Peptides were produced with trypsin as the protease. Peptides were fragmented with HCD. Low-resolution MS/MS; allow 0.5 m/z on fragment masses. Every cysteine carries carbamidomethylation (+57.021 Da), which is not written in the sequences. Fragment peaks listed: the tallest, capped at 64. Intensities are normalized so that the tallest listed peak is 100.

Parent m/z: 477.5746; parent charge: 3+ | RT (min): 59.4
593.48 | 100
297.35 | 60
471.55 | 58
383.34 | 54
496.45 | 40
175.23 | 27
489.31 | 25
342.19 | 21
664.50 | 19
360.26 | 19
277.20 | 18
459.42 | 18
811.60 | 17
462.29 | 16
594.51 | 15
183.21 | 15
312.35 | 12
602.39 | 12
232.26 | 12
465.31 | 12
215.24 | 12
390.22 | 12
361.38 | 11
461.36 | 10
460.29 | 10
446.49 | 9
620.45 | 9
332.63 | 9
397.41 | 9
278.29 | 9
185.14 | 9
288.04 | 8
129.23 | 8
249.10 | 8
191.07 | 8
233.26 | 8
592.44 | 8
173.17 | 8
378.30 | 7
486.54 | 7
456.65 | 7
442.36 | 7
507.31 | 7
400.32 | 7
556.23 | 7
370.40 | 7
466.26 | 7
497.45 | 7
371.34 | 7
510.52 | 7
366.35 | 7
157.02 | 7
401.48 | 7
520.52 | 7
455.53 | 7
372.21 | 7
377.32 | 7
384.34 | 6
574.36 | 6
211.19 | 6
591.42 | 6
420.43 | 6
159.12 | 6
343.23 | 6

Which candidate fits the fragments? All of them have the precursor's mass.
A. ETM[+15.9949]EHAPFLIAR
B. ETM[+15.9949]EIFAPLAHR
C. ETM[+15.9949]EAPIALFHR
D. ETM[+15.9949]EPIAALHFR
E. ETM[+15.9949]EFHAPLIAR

Answer B: ETM[+15.9949]EIFAPLAHR.

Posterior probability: 99%
Fragment assignments:
y1: 175.23
y2: 312.35
y3: 383.34
y4: 496.45
y5: 593.48
y5++: 297.35
y6: 664.50
y7: 811.60
b3: 378.30
b4: 507.31
b5: 620.45
y3-NH3: 366.35
b3-H2O: 360.26
b4-H2O: 489.31
b5-H2O: 602.39
b8-H2O++: 459.42
parent-H2O+++: 471.55
y4 iso1: 497.45
y5 iso1: 594.51